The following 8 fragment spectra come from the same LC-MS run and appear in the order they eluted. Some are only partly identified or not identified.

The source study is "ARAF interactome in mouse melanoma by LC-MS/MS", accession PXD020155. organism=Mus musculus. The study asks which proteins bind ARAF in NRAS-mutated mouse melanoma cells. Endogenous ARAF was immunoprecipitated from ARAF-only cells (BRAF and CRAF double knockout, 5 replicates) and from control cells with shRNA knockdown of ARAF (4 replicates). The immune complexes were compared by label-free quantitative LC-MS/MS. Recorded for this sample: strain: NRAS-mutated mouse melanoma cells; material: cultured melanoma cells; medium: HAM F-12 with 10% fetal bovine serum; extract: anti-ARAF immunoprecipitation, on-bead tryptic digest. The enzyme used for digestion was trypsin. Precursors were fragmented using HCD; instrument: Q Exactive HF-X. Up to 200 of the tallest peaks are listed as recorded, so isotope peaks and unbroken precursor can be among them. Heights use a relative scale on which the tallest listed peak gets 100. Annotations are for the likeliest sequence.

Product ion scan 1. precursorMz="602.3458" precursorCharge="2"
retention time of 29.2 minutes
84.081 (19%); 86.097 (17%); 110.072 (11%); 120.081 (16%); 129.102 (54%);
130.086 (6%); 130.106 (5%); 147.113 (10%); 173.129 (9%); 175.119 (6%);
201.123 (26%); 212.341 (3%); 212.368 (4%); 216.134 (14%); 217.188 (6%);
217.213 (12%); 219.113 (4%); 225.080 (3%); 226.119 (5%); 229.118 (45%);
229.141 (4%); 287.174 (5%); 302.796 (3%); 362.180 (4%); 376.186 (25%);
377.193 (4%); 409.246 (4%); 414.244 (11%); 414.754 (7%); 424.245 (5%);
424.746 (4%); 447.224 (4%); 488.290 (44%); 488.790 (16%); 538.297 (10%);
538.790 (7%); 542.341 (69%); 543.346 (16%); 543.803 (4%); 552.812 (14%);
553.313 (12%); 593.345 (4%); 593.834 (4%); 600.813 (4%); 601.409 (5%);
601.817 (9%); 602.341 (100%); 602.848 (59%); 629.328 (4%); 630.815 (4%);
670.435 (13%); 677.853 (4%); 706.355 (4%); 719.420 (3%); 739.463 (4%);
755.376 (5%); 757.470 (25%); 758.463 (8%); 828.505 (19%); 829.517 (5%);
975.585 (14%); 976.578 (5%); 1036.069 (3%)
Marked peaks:
mz,ion
147.113,y(1)
542.341,y(5)
670.435,y(6)
757.470,y(7)
828.505,y(8)
414.754,y(8)++
488.290,y(9)++
552.812,y(10)++
229.118,b(2)
376.186,b(3)
447.224,b(4)
129.102,y(1)-H2O
130.086,y(1)-NH3
739.463,y(7)-H2O
543.803,y(10)-H2O++
201.123,a(2)
593.345,precursor-H2O++
593.834,precursor-NH3++
216.134,internal SK
219.113,internal FA
287.174,internal ASK
84.081,immonium K-NH3
120.081,immonium F
130.106,y(1)-H2O 13C
377.193,b(3) 13C
488.790,y(9)++ 13C
543.346,y(5) 13C
553.313,y(10)++ 13C
Best candidate: VEFASKPAARK
Est. probability: 0.99
Mods: none
Calculated monoisotopic mass: 1202.6772 Da
Bond coverage: 7 of 10

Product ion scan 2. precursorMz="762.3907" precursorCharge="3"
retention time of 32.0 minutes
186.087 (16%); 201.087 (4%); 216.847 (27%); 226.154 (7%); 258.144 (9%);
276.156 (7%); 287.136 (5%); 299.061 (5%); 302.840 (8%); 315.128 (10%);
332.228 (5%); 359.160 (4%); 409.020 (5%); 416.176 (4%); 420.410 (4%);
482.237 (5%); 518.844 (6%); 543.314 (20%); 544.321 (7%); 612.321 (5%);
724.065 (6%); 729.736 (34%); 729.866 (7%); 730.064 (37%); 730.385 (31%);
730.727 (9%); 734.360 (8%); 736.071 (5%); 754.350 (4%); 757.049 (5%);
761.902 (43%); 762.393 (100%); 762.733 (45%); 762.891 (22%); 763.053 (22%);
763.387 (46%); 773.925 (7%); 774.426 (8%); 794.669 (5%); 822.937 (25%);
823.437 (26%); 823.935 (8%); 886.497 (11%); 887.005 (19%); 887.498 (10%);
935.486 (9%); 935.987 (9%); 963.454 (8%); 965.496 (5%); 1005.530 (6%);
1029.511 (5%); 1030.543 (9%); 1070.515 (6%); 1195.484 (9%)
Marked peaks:
mz,ion
276.156,y(2)
543.314,y(5)
963.454,y(8)
482.237,y(8)++
822.937,y(14)++
935.486,y(16)++
186.087,b(2)
315.128,b(3)
416.176,b(4)
612.321,b(11)++
258.144,y(2)-H2O
773.925,y(14)-H3PO4++
886.497,y(16)-H3PO4++
287.136,a(3)
729.736,precursor-H3PO4+++
762.393,precursor+++
226.154,internal PK
544.321,y(5) 13C
762.733,precursor+++ 13C
774.426,y(14)-H3PO4++ 13C
823.437,y(14)++ 13C
823.935,y(14)++ 13C2
887.005,y(16)-H3PO4++ 13C
935.987,y(16)++ 13C
Best candidate: ANETPKPVEKEVPRS(+79.97)PGIEK
Est. probability: 0.80
Other contenders: none of these - 0.20

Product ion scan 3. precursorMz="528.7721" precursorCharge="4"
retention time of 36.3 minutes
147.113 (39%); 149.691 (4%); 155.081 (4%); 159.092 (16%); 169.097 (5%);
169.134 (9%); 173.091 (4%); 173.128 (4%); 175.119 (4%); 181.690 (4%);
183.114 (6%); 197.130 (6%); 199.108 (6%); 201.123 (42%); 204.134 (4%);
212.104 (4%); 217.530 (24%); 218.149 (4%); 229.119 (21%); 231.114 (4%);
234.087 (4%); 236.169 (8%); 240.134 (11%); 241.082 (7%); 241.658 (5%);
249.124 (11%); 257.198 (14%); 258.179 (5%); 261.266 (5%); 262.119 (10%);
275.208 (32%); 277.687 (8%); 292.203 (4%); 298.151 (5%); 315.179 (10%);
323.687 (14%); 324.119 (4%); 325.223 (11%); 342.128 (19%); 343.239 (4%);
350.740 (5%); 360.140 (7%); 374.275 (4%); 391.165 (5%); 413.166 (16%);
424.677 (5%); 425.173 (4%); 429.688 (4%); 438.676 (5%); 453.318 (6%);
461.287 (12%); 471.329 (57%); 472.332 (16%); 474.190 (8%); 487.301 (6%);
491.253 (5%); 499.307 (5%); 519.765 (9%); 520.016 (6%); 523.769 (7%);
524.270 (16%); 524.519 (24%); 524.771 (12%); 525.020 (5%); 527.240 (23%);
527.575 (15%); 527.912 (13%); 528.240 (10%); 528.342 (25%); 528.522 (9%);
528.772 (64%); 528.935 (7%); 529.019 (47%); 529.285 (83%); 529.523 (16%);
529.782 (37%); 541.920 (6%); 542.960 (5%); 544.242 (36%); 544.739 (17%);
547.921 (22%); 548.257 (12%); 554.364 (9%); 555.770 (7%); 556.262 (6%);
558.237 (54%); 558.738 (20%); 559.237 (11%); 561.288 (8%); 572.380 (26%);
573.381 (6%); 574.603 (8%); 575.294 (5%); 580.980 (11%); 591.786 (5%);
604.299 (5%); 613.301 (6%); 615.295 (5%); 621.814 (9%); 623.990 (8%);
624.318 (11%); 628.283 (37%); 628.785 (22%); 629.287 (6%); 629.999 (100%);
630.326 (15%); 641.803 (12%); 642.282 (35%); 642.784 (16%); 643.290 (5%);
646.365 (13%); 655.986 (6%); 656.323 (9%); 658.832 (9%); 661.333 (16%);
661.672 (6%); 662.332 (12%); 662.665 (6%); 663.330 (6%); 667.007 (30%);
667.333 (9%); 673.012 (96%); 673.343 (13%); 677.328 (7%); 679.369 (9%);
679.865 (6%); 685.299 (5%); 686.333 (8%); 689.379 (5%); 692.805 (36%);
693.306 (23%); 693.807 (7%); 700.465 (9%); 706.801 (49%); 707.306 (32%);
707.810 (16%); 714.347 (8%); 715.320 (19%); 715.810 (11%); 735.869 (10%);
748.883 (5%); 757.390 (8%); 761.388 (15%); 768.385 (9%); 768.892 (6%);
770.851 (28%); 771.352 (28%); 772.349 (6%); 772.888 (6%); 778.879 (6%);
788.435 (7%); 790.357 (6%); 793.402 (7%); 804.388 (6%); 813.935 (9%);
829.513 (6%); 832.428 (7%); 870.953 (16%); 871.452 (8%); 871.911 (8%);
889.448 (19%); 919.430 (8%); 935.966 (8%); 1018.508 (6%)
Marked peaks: nothing assigned
Best candidate: no peptide assigned

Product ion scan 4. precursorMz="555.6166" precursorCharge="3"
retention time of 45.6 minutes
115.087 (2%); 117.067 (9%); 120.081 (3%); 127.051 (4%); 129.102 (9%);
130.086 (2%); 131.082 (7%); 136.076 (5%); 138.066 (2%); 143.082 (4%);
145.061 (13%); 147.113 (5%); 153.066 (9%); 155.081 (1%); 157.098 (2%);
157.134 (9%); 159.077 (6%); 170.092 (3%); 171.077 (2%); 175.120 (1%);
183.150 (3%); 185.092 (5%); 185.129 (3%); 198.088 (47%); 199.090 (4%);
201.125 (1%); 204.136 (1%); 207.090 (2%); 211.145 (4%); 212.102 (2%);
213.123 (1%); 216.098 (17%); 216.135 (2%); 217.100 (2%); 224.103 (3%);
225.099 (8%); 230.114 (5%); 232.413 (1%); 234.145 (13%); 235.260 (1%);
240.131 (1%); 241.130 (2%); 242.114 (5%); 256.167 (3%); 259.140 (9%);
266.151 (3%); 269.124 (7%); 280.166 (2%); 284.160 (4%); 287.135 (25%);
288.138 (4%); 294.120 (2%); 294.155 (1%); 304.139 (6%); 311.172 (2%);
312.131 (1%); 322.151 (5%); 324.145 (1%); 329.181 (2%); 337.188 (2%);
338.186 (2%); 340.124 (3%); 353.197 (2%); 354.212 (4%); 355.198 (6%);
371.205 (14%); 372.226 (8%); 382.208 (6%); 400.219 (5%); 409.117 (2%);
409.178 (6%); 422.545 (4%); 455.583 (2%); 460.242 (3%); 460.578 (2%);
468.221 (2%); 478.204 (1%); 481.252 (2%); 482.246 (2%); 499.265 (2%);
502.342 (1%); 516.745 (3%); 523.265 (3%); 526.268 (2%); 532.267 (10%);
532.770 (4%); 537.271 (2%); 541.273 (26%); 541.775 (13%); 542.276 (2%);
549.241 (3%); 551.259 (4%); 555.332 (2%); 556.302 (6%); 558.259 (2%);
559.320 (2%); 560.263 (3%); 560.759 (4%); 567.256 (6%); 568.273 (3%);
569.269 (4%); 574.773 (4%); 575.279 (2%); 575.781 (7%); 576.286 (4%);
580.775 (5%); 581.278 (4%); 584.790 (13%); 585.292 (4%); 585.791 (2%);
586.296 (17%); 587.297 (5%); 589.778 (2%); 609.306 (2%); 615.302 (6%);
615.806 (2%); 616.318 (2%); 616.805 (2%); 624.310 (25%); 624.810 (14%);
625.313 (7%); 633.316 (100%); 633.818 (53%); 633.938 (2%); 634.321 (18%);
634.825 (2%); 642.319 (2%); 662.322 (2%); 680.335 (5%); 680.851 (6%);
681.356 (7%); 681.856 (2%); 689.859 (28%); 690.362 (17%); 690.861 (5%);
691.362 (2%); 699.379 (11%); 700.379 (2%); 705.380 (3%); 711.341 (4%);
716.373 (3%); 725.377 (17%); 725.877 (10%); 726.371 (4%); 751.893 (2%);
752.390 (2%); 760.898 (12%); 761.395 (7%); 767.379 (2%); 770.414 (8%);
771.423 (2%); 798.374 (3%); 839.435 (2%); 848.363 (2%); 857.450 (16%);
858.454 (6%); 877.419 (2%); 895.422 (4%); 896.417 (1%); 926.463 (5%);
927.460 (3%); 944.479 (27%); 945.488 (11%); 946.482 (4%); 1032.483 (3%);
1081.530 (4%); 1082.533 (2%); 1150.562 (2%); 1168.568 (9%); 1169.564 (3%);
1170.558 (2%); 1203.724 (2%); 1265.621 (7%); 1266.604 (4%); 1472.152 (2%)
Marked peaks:
mz,ion
147.113,y(1)
234.145,y(2)
371.205,y(3)
499.265,y(4)
586.296,y(5)
699.379,y(6)
770.414,y(7)
857.450,y(8)
944.479,y(9)
1081.530,y(10)
541.273,y(10)++
1168.568,y(11)
584.790,y(11)++
1265.621,y(12)
633.316,y(12)++
689.859,y(13)++
725.377,y(14)++
760.898,y(15)++
145.061,b(2)
216.098,b(3)
287.135,b(4)
400.219,b(5)
895.422,b(10)
129.102,y(1)-H2O
130.086,y(1)-NH3
216.135,y(2)-H2O
353.197,y(3)-H2O
481.252,y(4)-H2O
241.130,y(4)-H2O++
569.269,y(5)-NH3
839.435,y(8)-H2O
926.463,y(9)-H2O
532.267,y(10)-H2O++
1150.562,y(11)-H2O
575.781,y(11)-H2O++
624.310,y(12)-H2O++
680.851,y(13)-H2O++
716.373,y(14)-H2O++
751.893,y(15)-H2O++
127.051,b(2)-H2O
198.088,b(3)-H2O
269.124,b(4)-H2O
382.208,b(5)-H2O
877.419,b(10)-H2O
117.067,a(2)
259.140,a(4)
372.226,a(5)
115.087,internal AA-CO
131.082,internal SA-CO
143.082,internal AA
157.098,internal PS-CO
157.134,internal AL-CO
159.077,internal SA
183.150,internal LP-CO
185.092,internal PS
185.129,internal AL
201.125,internal IS
207.090,internal SH-H2O
211.145,internal LP
212.102,internal SAA-H2O
225.099,internal SH
230.114,internal SAA
256.167,internal AAL
294.120,internal SHS-H2O
304.139,internal PSH-H2O
311.172,internal ISQ-H2O
312.131,internal SHS
322.151,internal PSH
329.181,internal ISQ
567.256,internal PSHSSA
199.090,b(3)-H2O 13C
217.100,b(3) 13C
288.138,b(4) 13C
532.770,y(10)-H2O++ 13C
541.775,y(10)++ 13C
542.276,y(10)++ 13C2
576.286,y(11)-H2O++ 13C
585.292,y(11)++ 13C
585.791,y(11)++ 13C2
587.297,y(5) 13C
624.810,y(12)-H2O++ 13C
625.313,y(12)-H2O++ 13C2
633.818,y(12)++ 13C
634.321,y(12)++ 13C2
634.825,y(12)++ 13C3
681.356,y(13)-H2O++ 13C
681.856,y(13)-H2O++ 13C2
690.362,y(13)++ 13C
690.861,y(13)++ 13C2
691.362,y(13)++ 13C3
700.379,y(6) 13C
725.877,y(14)++ 13C
752.390,y(15)-H2O++ 13C
761.395,y(15)++ 13C
771.423,y(7) 13C
858.454,y(8) 13C
927.460,y(9)-H2O 13C
945.488,y(9) 13C
1082.533,y(10) 13C
1169.564,y(11) 13C
1170.558,y(11) 13C2
Best candidate: GSAALPSHSSAISQHSK
Est. probability: 0.99
Mods: none
Calculated monoisotopic mass: 1663.8278 Da
Bond coverage: 15 of 16

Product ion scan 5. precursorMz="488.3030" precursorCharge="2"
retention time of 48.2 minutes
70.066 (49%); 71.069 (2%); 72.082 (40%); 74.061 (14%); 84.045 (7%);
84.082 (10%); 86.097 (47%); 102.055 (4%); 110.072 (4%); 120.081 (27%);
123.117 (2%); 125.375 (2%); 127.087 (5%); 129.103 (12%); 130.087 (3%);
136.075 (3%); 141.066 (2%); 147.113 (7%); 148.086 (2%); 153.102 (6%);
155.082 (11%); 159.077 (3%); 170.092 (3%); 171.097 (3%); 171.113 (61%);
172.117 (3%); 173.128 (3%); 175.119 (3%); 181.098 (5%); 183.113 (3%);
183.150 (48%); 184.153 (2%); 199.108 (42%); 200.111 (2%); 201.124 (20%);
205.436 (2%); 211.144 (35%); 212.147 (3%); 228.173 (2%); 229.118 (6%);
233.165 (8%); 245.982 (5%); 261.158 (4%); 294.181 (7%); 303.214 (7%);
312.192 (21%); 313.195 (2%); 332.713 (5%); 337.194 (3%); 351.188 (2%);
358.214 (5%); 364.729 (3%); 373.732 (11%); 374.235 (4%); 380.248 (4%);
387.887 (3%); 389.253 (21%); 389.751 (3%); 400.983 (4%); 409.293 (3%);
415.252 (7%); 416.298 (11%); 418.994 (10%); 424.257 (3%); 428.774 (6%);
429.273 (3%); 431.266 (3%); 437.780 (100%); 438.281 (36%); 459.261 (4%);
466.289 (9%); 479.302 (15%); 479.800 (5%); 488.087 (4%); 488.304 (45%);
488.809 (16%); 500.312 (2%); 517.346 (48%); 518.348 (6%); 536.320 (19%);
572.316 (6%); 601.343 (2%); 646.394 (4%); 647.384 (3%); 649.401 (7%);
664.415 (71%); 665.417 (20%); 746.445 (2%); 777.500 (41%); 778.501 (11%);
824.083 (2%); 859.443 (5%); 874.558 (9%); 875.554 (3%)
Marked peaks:
mz,ion
147.113,y(1)
303.214,y(2)
416.298,y(3)
517.346,y(4)
664.415,y(5)
332.713,y(5)++
777.500,y(6)
389.253,y(6)++
874.558,y(7)
437.780,y(7)++
199.108,b(2)
312.192,b(3)
459.261,b(4)
415.252,b(7)++
129.103,y(1)-H2O
130.087,y(1)-NH3
647.384,y(5)-NH3
380.248,y(6)-H2O++
428.774,y(7)-H2O++
181.098,b(2)-H2O
294.181,b(3)-H2O
74.061,a(1)
171.113,a(2)
431.266,a(4)
479.302,precursor-H2O++
488.304,precursor++
183.150,internal PL-CO
211.144,internal PL
233.165,internal LF-CO
261.158,internal LF
358.214,internal PLF
70.066,immonium P
84.082,immonium K-NH3
86.097,immonium L/I
120.081,immonium F
71.069,immonium P 13C
172.117,a(2) 13C
184.153,internal PL-CO 13C
200.111,b(2) 13C
212.147,internal PL 13C
313.195,b(3) 13C
389.751,y(6)++ 13C
429.273,y(7)-H2O++ 13C
438.281,y(7)++ 13C
479.800,precursor-H2O++ 13C
488.809,precursor++ 13C
518.348,y(4) 13C
665.417,y(5) 13C
778.501,y(6) 13C
875.554,y(7) 13C
Best candidate: TPLFTLRK
Est. probability: 0.99
Mods: none
Calculated monoisotopic mass: 974.5913 Da
Bond coverage: 7 of 7

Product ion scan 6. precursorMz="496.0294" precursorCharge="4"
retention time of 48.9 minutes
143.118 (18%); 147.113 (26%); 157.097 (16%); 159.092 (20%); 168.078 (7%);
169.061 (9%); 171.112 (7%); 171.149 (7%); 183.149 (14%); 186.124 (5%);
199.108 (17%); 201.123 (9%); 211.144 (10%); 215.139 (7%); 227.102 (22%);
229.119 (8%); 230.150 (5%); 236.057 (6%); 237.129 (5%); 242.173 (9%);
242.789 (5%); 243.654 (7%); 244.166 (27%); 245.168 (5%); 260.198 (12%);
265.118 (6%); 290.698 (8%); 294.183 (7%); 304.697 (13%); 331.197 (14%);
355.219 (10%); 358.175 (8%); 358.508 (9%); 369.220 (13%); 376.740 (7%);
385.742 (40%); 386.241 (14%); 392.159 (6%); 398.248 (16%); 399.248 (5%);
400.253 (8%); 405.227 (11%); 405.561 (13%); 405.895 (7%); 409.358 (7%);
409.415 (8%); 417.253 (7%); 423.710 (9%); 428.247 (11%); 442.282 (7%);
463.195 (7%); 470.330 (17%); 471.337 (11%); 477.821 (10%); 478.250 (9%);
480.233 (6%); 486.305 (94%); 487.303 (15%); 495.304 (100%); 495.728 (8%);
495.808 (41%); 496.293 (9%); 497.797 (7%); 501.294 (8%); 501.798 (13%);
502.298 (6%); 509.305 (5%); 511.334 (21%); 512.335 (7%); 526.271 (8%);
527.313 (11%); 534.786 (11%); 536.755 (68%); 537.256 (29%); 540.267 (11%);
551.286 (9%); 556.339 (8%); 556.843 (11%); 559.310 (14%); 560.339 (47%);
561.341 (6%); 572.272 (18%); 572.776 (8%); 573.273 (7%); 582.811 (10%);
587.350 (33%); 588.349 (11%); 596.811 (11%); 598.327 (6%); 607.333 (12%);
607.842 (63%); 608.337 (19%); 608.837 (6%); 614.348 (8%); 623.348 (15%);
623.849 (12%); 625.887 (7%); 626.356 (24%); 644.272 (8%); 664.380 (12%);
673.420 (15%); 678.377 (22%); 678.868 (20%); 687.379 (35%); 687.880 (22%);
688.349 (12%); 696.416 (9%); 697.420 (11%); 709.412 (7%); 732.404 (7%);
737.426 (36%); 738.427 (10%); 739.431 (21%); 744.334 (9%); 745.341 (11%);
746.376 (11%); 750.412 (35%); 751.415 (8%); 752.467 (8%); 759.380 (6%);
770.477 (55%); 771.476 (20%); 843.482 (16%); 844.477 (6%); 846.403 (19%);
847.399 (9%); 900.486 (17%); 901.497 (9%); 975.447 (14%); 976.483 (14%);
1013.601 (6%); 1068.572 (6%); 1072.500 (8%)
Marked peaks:
mz,ion
147.113,y(1)
244.166,y(2)
331.197,y(3)
230.150,y(4)++
560.339,y(5)
673.420,y(6)
770.477,y(7)
385.742,y(7)++
442.282,y(8)++
556.339,y(10)++
157.097,y(3)-H2O++
752.467,y(7)-H2O
376.740,y(7)-H2O++
497.797,y(9)-H2O++
168.078,b(2)-H2O
169.061,b(2)-NH3
540.267,b(11)-H2O++
596.811,b(12)-H2O++
159.092,immonium W
245.168,y(2) 13C
386.241,y(7)++ 13C
556.843,y(10)++ 13C
561.341,y(5) 13C
771.476,y(7) 13C
Best candidate: QGGPSAGKWVELPITKSPK with an M+1 precursor
Est. probability: 0.90
Mods: none
Calculated monoisotopic mass: 1979.0840 Da
Bond coverage: 9 of 18

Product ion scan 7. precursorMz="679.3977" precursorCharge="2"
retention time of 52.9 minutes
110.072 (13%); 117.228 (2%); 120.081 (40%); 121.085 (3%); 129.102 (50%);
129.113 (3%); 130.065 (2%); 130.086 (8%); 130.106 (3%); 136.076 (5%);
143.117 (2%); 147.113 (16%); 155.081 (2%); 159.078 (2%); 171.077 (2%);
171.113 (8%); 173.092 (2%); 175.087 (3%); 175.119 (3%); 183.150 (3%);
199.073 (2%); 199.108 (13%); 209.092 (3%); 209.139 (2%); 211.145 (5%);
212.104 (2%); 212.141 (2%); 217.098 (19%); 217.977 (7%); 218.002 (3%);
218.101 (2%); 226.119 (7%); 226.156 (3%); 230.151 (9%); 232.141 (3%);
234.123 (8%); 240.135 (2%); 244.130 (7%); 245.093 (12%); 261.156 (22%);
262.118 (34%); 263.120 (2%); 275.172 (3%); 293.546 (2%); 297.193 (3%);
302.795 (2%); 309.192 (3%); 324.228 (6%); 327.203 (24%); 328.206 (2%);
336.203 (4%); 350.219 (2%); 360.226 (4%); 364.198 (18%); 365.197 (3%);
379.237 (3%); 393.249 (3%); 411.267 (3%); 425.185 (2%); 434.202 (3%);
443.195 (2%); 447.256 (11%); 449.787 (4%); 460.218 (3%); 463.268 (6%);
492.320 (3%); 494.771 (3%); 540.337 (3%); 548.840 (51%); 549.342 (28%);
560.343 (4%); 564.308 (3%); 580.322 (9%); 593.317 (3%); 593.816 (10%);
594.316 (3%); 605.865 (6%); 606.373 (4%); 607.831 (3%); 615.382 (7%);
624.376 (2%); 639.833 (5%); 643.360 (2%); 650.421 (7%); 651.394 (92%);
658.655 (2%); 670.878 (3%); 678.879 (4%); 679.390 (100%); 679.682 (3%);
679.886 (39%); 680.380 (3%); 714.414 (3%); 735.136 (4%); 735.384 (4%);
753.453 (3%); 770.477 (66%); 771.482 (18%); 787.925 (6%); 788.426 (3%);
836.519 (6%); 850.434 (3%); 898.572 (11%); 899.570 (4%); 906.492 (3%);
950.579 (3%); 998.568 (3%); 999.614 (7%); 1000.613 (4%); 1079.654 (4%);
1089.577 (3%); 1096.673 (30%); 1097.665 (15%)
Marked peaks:
mz,ion
147.113,y(1)
261.156,y(2)
360.226,y(3)
447.256,y(4)
560.343,y(5)
770.477,y(7)
898.572,y(8)
449.787,y(8)++
999.614,y(9)
1096.673,y(10)
548.840,y(10)++
605.865,y(11)++
262.118,b(2)
460.218,b(4)
998.568,b(9)
129.102,y(1)-H2O
130.086,y(1)-NH3
244.130,y(2)-NH3
753.453,y(7)-NH3
1079.654,y(10)-NH3
245.093,b(2)-NH3
443.195,b(4)-NH3
234.123,a(2)
670.878,precursor-NH3++
171.113,internal PT-CO
183.150,internal PL-CO
199.108,internal PT
211.145,internal PL
212.104,internal NP
212.141,internal TK-H2O
226.156,internal KP
230.151,internal TK
309.192,internal PTK-H2O
324.228,internal PLL
327.203,internal PTK
624.376,internal PLLSVN
650.421,internal PTKPLL
120.081,immonium F
121.085,immonium F 13C
263.120,b(2) 13C
328.206,internal PTK 13C
549.342,y(10)++ 13C
771.482,y(7) 13C
899.570,y(8) 13C
1000.613,y(9) 13C
Best candidate: FNPTKPLLSVNK
Est. probability: 0.99
Mods: none
Calculated monoisotopic mass: 1356.7765 Da
Bond coverage: 10 of 11

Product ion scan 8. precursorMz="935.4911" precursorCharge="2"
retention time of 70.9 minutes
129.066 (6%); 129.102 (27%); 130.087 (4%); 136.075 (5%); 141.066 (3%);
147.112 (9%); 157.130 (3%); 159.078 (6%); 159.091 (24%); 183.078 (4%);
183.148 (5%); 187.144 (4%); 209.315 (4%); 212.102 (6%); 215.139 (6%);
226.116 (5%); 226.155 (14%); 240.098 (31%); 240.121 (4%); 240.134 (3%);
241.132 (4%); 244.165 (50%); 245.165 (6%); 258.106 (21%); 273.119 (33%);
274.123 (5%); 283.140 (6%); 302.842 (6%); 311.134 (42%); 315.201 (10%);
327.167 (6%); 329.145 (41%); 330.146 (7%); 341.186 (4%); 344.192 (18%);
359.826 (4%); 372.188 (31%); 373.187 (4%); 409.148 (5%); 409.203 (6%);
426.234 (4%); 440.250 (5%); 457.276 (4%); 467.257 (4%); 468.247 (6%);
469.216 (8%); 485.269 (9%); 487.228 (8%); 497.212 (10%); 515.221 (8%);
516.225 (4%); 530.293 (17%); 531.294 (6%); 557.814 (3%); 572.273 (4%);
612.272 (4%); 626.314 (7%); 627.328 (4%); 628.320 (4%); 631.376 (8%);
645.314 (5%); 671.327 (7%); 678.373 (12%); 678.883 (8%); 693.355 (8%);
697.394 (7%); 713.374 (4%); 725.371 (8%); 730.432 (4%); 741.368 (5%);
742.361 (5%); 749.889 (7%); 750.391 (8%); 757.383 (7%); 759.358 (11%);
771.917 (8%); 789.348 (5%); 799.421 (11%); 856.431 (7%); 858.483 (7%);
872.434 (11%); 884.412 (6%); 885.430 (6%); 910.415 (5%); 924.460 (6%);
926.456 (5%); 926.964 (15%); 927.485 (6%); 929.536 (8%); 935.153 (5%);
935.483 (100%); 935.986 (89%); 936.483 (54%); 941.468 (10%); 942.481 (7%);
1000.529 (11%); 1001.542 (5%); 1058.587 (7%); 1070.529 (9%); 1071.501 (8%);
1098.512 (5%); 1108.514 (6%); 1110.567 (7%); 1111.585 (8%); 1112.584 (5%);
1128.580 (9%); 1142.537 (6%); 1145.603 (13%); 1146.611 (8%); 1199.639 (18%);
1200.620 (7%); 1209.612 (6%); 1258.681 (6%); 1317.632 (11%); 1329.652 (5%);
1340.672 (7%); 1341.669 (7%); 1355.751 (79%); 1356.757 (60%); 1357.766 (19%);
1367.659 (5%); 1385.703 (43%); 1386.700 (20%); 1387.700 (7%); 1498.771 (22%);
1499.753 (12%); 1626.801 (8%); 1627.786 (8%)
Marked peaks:
mz,ion
147.112,y(1)
244.165,y(2)
315.201,y(3)
530.293,y(5)
645.314,y(6)
759.358,y(7)
872.434,y(8)
1000.529,y(9)
1128.580,y(10)
1199.639,y(11)
1385.703,y(13)
693.355,y(13)++
1498.771,y(14)
749.889,y(14)++
799.421,y(15)++
159.078,b(2)
273.119,b(3)
372.188,b(4)
485.269,b(5)
671.327,b(7)
742.361,b(8)
1340.672,b(13)
1626.801,b(16)
129.102,y(1)-H2O
130.087,y(1)-NH3
226.155,y(2)-H2O
426.234,y(4)-NH3
1110.567,y(10)-H2O
1111.585,y(10)-NH3
1367.659,y(13)-H2O
741.368,y(14)-NH3++
141.066,b(2)-H2O
467.257,b(5)-H2O
468.247,b(5)-NH3
344.192,a(4)
457.276,a(5)
926.964,precursor-NH3++
935.483,precursor++
240.098,internal GEA-H2O
258.106,internal GEA
311.134,internal EAQ-H2O
329.145,internal EAQ
274.123,b(3) 13C
330.146,internal EAQ 13C
373.187,b(4) 13C
531.294,y(5) 13C
750.391,y(14)++ 13C
935.986,precursor++ 13C
936.483,precursor++ 13C2
1001.542,y(9) 13C
1112.584,y(10)-NH3 13C
1341.669,b(13) 13C
1386.700,y(13) 13C
1387.700,y(13) 13C2
Best candidate: SANVLGEAQKLNDSQAPK
Est. probability: 0.99
Mods: none
Calculated monoisotopic mass: 1868.9592 Da
Bond coverage: 14 of 17